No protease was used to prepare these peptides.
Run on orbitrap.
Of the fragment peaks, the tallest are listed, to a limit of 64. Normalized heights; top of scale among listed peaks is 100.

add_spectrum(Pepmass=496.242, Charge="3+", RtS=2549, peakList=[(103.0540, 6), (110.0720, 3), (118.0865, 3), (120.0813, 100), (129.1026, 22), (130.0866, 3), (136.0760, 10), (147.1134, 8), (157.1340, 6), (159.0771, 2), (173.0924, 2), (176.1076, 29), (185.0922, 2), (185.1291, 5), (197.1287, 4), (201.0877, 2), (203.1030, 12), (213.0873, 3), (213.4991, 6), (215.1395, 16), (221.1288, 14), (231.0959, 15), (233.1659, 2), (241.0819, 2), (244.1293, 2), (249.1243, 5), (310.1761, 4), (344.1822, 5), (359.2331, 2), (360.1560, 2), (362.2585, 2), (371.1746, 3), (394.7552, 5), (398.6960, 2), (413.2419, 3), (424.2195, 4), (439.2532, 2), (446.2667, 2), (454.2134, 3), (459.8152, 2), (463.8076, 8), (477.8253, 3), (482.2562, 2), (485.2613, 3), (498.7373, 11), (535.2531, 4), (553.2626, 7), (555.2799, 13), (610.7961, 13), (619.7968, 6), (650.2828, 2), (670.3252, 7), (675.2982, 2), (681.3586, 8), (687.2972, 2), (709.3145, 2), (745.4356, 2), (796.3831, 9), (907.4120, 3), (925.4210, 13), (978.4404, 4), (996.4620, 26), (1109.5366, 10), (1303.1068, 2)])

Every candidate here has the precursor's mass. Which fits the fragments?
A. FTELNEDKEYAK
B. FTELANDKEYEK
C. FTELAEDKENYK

C
Matched b and y ion counts: 8 for A, 9 for B and 15 for C.

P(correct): 99%
Peak annotations:
120.08: imm F
129.10: y1-H2O
130.09: y1-NH3
136.08: imm Y
147.11: y1
157.13: internal LA-CO
173.09: internal AE-CO
185.13: internal LA
201.09: internal AE
203.10: internal TE-CO
213.09: internal TE-H2O
221.13: a2
231.10: internal TE
244.13: internal DK
249.12: b2
310.18: y2
344.18: internal TEL
360.16: b3-H2O
398.70: y6 2+
424.22: y3
454.21: y7-H2O 2+
498.74: y8 2+
535.25: y4-H2O
553.26: y4
555.28: y9 2+
610.80: y10-H2O 2+
619.80: y10 2+
670.33: y11 2+
681.36: y5
796.38: y6
907.41: y7-H2O
925.42: y7
978.44: y8-H2O
996.46: y8
1109.54: y9